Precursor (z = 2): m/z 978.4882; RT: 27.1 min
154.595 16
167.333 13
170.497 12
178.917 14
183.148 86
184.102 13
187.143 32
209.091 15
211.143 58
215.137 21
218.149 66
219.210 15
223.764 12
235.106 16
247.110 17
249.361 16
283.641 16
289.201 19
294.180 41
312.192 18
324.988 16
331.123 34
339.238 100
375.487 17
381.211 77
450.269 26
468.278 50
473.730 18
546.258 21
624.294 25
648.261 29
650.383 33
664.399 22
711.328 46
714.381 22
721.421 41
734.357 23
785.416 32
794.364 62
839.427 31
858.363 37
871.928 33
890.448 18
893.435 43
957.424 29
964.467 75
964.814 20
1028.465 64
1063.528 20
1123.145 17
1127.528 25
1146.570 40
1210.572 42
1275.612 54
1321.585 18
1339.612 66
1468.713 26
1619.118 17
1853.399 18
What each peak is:
* 187.143 = a2
* 215.137 = b2
* 218.149 = y2
* 294.180 = b3-H2O
* 312.192 = b3
* 331.123 = int. SNE
* 339.238 = int. PLK
* 381.211 = y3
* 468.278 = int. PLKE
* 624.294 = y5
* 664.399 = b6-H2O
* 711.328 = y6
* 714.381 = int. PLKEM(ox)V
* 794.364 = y7-CH4SO
* 858.363 = y7
* 893.435 = y8-CH4SO
* 957.424 = y8
* 964.467 = y9-CH4SO
* 1028.465 = y9
* 1063.528 = y10-CH4SO
* 1127.528 = y10
* 1210.572 = y11-CH4SO
* 1339.612 = y12-CH4SO
Peptide matches:
1. LTPLKEM(ox)VAVM(ox)SNEYAK (confidence 99%)
Formula: C85H142N20O28S2 | Error: -6.4 ppm | Share of listed intensity explained: 53% | Backbone bonds with an ion: 10 of 16 | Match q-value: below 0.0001 | Protein match: Kdo domain containing protein (Fjoh_2518, A5FGY0) | Residues: 199-215 | Residues the ladder does not order: L1-T2, L4-M7, N13-E14, A16-K17

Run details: organism=Flavobacterium johnsoniae UW101. Recorded for this sample: strain: UW101; material: soluble fraction; extract: SDS-PAGE gel bands, trypsin digest. Protein cleavage by trypsin. The experiment used Orbitrap Fusion Lumos as its mass spectrometer.